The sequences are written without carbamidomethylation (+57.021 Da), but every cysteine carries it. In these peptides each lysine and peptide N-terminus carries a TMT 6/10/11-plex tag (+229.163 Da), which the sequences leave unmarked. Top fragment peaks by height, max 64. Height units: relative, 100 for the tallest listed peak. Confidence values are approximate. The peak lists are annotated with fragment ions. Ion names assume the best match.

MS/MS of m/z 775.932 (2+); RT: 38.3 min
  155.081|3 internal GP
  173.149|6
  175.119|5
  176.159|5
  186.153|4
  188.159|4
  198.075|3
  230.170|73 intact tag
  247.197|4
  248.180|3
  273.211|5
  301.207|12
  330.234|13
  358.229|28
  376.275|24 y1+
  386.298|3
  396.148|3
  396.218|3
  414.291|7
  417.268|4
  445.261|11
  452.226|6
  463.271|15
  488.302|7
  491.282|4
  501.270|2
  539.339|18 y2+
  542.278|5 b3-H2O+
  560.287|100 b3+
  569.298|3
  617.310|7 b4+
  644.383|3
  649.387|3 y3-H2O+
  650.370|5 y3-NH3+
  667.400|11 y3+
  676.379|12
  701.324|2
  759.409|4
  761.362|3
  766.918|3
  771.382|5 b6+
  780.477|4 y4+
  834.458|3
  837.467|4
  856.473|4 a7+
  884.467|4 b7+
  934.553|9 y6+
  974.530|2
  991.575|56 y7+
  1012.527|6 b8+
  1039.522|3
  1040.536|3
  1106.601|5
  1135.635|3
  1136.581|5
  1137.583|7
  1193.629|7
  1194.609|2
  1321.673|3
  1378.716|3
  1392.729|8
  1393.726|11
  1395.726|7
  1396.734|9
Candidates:
- ESNGPGLQYK (0.99)
Modifications: only the fixed ones
Elemental formula: C63[13C]8H113N15[15N]2O21
Intensity explained: 55%
Backbone bonds with an ion: 6 of 9
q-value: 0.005
Source protein: Neuronal cell adhesion molecule (NRCAM, Q92823)
Location: 774-783
Species: Homo sapiens
Neutral mass: 1549.849 Da
Termini: one end was not made by the enzyme

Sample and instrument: The study covers Homo sapiens and Mus musculus. Conditions of this sample: method: TMT isobaric labelling, high pH reversed-phase fractionation, nanoLC-MS/MS DDA; fraction: fraction 10. Digestion protease: trypsin. Frag. method: HCD.